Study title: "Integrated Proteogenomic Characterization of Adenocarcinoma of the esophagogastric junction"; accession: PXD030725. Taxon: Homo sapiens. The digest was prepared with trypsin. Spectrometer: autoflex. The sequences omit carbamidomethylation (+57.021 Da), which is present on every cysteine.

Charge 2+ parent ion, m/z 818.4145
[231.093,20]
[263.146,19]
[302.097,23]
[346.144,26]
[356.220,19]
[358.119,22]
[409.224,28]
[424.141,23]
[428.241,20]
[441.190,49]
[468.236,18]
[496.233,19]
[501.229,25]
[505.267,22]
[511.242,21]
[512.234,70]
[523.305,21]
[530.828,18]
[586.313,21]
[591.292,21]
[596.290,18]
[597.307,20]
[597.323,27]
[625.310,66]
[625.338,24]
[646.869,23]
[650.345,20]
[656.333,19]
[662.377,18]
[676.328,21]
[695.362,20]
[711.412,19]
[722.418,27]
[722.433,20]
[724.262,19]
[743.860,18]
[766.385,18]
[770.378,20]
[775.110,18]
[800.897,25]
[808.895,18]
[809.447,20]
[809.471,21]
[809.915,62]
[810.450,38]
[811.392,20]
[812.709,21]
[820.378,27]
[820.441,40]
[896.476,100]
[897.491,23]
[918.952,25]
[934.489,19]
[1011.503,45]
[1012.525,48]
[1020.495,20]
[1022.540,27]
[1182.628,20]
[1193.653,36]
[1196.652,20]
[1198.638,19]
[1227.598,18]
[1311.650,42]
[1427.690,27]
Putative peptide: PLDDALDSSSILYAR (confidence 99%)
Formula: C71H114N18O26; Precursor mass error: -0.4 ppm; Share of listed intensity explained: 32%; Bonds covered: 7 of 14; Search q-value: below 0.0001; Protein's organism: Homo sapiens
Assigned peaks: 302.097 is DDA internal; 409.224 is y3; 441.190 is b4; 505.267 is y4-NH3; 512.234 is b5; 597.323 is a6; 625.310 is b6; 722.418 is y6; 809.447 is y7; 809.915 is p-NH3++; 896.476 is y8; 1011.503 is y9; 1227.598 is b12